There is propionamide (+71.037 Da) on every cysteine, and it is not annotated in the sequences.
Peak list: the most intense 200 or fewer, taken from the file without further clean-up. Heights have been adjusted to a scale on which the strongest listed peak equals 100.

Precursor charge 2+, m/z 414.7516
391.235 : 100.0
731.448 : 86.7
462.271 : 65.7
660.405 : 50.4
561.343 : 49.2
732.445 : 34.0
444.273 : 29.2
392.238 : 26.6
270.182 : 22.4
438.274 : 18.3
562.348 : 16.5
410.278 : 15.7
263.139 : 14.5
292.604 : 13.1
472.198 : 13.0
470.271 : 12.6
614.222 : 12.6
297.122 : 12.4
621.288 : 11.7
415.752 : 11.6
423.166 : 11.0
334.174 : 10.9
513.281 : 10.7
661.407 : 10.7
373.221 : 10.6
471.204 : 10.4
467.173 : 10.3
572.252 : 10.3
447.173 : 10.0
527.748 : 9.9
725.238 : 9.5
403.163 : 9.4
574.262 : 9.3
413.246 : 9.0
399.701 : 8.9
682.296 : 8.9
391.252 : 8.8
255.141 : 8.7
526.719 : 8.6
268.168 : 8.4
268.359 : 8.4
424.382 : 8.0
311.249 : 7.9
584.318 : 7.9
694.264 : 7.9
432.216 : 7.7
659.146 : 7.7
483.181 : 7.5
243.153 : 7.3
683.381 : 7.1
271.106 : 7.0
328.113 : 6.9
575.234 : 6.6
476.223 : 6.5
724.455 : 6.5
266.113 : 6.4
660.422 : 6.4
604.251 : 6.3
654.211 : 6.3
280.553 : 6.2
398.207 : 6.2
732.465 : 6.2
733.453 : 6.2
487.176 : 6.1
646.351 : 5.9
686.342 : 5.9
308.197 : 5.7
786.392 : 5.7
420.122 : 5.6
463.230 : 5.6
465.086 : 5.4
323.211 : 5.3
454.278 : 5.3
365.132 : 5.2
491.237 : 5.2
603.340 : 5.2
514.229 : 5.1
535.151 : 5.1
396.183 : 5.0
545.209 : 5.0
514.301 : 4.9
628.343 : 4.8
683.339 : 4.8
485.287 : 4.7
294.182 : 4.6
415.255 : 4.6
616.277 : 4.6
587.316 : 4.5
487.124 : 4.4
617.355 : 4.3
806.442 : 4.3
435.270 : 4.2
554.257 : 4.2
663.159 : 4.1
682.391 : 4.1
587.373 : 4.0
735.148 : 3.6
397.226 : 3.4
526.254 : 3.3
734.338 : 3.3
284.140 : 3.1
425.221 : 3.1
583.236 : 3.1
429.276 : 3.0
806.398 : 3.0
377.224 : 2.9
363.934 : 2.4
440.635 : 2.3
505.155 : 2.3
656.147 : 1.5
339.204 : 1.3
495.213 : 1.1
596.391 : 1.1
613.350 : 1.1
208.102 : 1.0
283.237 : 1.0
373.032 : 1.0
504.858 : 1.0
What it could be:
#1 PAVVAPFK: firm, 99%
PTMs: none
Molecular formula: C41H65N9O9
Theoretical neutral mass: 827.4905 Da
Share of listed intensity explained: 45%
Bond coverage: 7 of 7
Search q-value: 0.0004
Protein: Glycine--tRNA ligase (GARS1, P41250)
Residues: 608-615
Organism: Homo sapiens
Observed mass: 827.489 Da
Peptide ends: one end was not made by the enzyme
Ions assigned: b3 268.168, int. AVV 270.182, y2 294.182, y3-H2O 373.221, y3 391.235, y3 isotope 392.238, a5 410.278, b5 438.274, y4 462.271, y5 561.343, y5 isotope 562.348, y6 660.405, y6 isotope 661.407, b7 682.391, y7 731.448, y7 isotope 732.445, y7 2nd isotope 733.453

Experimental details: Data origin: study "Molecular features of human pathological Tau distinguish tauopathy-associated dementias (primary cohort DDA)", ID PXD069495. The sample was obtained from Homo sapiens. The sample: material: cerebral cortex; clinical group: chronic traumatic encephalopathy; extract: sarkosyl-insoluble fraction. Protease for the digest: trypsin. Instrument: timsTOF Pro.